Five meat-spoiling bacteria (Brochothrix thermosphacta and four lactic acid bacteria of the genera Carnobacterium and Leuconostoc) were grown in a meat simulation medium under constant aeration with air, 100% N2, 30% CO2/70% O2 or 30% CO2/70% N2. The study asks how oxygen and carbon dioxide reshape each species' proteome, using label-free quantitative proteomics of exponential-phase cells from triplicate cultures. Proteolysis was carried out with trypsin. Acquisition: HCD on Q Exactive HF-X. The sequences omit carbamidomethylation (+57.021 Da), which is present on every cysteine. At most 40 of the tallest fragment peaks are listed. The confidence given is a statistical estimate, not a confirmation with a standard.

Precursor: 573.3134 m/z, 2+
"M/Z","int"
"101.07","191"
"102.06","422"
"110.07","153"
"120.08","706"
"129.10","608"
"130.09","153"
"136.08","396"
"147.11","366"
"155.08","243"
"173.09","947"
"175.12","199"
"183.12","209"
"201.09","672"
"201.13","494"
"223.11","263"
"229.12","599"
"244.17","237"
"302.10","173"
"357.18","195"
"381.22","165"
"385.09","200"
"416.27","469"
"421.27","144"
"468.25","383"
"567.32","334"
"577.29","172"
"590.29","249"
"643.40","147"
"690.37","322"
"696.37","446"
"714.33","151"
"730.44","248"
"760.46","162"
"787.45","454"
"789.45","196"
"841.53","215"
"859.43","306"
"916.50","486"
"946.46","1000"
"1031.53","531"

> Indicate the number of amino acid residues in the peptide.
It contains 10 residues.

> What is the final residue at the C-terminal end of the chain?
It is lysine (K).

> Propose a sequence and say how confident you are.
LDQVLTEAEK - 95%

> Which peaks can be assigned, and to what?
| m/z | ion |
|---|---|
| 147.11 | y1 |
| 577.29 | y5 |
| 690.37 | y6 |
| 789.45 | y7 |
| 229.12 | b2 |
| 357.18 | b3 |
| 129.10 | y1-H2O |
| 130.09 | y1-NH3 |
| 201.13 | a2 |
| 101.07 | imm. Q |
| 102.06 | imm. E |

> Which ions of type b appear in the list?
b2 and b3.

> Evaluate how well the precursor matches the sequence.
The calculated value is m/z 573.3061, and the resulting error is +12.8 ppm.

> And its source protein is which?
Putative competence-damage inducible protein (cinA, A0AAW9JPA7, Carnobacterium maltaromaticum), residues 49 to 58.